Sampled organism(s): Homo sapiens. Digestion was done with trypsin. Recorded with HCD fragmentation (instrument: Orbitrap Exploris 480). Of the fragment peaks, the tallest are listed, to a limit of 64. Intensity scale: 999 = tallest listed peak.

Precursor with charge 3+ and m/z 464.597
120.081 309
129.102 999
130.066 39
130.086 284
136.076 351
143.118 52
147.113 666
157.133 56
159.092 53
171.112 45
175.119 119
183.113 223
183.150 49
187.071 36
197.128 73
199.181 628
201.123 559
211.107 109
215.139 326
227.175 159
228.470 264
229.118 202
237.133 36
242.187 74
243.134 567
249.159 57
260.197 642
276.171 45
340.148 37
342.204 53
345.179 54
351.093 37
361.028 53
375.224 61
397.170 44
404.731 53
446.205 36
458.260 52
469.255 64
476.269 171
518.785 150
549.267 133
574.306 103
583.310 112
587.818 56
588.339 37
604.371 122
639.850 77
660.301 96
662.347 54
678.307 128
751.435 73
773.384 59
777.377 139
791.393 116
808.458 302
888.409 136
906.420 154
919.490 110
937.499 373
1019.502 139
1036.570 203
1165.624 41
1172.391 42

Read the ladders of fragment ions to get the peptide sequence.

In neutral form, the 3+ precursor at m/z 464.597 has a mass of 1390.769 Da.

Stepping through the y ions from the C-terminus, beginning from water plus a proton (19.018):
y1 147.113: +128.095 = K
y2 260.197: +113.084 = L/I
y3 375.224: +115.027 = D
y4 476.269: +101.045 = T
y5 604.371: +128.102 = K
y6 751.435: +147.064 = F
y7 808.458: +57.023 = G
y8 937.499: +129.041 = E
y9 1036.570: +99.071 = V
Remainder from the last y ion to MH+: 355.21 = an unresolved gap

These singly charged ions give only part of the sequence: <gap 355.21>VEGFKTDLK. L = Leu or Ile.

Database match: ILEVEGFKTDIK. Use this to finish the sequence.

355.21 Da is ILE, whose residues add up to 355.211.
Peptide mass: 1390.771 Da (calculated).

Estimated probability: 99%
Identified fragments:
- immonium F, 120.081
- y(1)-H2O+, 129.102
- y(1)-NH3+, 130.086
- y(1)+, 147.113
- int(EG), 187.071
- a(2)+, 199.181
- int(EV-CO), 201.123
- int(EV-H2O), 211.107
- int(LE-CO), 215.139
- b(2)+, 227.175
- int(EV), 229.118
- y(2)-H2O+, 242.187
- int(LE), 243.134
- y(2)+, 260.197
- int(FK), 276.171
- int(LEV), 342.204
- int(KTD), 345.179
- y(3)+, 375.224
- y(7)++, 404.731
- y(4)-H2O+, 458.260
- y(8)++, 469.255
- y(4)+, 476.269
- y(9)++, 518.785
- y(10)-H2O++, 574.306
- y(10)++, 583.310
- y(5)+, 604.371
- y(11)++, 639.850
- y(6)+, 751.435
- y(7)+, 808.458
- y(8)-H2O+, 919.490
- y(8)+, 937.499
- y(9)+, 1036.570